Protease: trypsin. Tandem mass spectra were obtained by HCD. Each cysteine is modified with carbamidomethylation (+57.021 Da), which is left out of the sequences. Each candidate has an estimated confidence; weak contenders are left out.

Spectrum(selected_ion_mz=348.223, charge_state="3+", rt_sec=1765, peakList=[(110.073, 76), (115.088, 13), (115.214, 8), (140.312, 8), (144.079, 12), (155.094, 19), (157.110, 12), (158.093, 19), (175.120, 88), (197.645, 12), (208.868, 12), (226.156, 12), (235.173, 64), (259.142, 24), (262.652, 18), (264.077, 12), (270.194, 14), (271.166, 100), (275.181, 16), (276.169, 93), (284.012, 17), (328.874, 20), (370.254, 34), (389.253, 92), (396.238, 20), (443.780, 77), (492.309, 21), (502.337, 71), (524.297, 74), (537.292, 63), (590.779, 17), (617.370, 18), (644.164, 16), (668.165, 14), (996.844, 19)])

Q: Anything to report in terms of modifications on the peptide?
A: No modification to report.

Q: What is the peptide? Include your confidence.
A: RLRDLLTR
Match probability: 99%
Runners-up: nothing close

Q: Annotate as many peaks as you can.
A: 157.110 (y1-18), 158.093 (y1-17), 175.120 (y1), 259.142 (y2-17), 262.652 (b4-17^2), 270.194 (b2), 271.166 (b4^2), 276.169 (y2), 389.253 (y3), 443.780 (y7^2), 502.337 (y4), 524.297 (b4-17), 617.370 (y5)

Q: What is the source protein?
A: Delta(3,5)-Delta(2,4)-dienoyl-CoA isomerase, mitochondrial (ECH1, Q13011), residues 10 to 17.

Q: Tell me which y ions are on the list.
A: y1, y2, y3, y4, y5 and y7.

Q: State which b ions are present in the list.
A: b2 and b4.